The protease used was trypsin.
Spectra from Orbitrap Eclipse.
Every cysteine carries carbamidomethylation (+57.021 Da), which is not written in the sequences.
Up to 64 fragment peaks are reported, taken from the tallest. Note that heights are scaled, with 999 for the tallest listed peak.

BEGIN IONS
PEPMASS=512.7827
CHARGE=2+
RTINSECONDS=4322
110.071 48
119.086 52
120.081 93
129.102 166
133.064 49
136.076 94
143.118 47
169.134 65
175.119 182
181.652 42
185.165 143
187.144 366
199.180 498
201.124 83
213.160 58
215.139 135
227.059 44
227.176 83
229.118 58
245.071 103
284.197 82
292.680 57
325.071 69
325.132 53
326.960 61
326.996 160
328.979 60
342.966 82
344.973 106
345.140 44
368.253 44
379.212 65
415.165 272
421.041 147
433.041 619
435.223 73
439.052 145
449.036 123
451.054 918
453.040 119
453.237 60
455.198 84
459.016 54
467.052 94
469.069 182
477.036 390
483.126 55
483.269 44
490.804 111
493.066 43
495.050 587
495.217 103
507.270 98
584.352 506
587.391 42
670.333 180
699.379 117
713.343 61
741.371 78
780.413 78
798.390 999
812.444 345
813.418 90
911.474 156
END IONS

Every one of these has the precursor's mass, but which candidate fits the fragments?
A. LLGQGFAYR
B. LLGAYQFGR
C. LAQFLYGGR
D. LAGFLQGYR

B: LLGAYQFGR.

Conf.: secure, 99%
Annotated peaks: 798.390 [y_7] | 199.180 [a_2] | 175.119 [y_1] | 670.333 [y_5] | 911.474 [y_8] | 507.270 [y_4] | 136.076 [imm. Y] | 120.081 [imm. F] | 227.176 [b_2] | 284.197 [b_3] | 741.371 [y_6] | 379.212 [y_3]